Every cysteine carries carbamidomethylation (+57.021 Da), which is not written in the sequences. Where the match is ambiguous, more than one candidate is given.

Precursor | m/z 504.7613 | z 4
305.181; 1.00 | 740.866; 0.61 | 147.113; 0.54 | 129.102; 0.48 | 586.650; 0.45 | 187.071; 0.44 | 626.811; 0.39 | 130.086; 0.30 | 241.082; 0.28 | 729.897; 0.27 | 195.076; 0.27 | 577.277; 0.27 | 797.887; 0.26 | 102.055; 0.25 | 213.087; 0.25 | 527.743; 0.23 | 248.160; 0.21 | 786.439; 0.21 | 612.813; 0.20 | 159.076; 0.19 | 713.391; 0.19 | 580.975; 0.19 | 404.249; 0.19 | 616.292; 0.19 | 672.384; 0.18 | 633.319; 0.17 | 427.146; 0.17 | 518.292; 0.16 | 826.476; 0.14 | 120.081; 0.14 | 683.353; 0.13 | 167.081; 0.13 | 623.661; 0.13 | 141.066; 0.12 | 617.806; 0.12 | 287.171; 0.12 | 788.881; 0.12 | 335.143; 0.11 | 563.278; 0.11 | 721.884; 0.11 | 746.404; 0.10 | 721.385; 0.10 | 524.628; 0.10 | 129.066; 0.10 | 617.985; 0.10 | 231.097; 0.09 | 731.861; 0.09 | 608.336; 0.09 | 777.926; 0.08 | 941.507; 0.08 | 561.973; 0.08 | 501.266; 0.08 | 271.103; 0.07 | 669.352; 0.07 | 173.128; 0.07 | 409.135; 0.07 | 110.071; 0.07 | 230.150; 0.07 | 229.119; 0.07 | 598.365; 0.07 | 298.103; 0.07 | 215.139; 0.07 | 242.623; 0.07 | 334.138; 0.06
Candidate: EEGELDKDRVVIDNVGTK (99%)
Elemental formula: C84H142N24O33 | Monoisotopic mass: 2015.0171 Da | Mass error: -0.5 ppm | Cleavages seen: 12 of 17 | Source protein: Titin (TTN, Q8WZ42) | Residues: 16068-16085 | Species: Homo sapiens
What each peak is: 102.06: a1 | 129.10: y1-H2O | 130.09: y1-NH3 | 141.07: int. GT-H2O | 147.11: y1 | 159.08: int. GT | 187.07: int. EG | 229.12: int. LD | 230.15: y2-H2O | 231.10: a2 | 241.08: b2-H2O | 248.16: y2 | 287.17: y3-H2O | 298.10: b3-H2O | 305.18: y3 | 404.25: y4 | 427.15: b4-H2O | 501.27: y5-NH3 | 518.29: y5 | 524.63: y14+++ | 527.74: b9-H2O++ | 577.28: b10-H2O++ | 586.65: y16+++ | 608.34: y11++ | 616.29: y6-NH3 | 626.81: b11-H2O++ | 633.32: y6 | 672.38: y12++ | 683.35: b12-H2O++ | 721.39: y13-NH3++ | 721.88: y13-NH3++ 13C | 729.90: y13++ | 740.87: b13-H2O++ | 746.40: y7 | 777.93: y14-NH3++ | 786.44: y14++ | 797.89: b14-H2O++

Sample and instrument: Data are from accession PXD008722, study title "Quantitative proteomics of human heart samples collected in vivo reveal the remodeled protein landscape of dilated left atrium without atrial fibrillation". The sample under study is from Homo sapiens. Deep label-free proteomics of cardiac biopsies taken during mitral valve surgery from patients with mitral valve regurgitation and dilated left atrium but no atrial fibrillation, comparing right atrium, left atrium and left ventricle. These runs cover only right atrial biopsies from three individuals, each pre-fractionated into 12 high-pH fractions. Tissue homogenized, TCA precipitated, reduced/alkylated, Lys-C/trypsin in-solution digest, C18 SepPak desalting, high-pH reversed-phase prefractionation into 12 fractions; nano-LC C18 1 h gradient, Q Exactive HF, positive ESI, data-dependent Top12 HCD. Sample details: material: right atrium biopsy; clinical group: mitral valve regurgitation; fraction: 1. The peptides come from proteins digested with trypsin. Tandem mass spectra were obtained by HCD.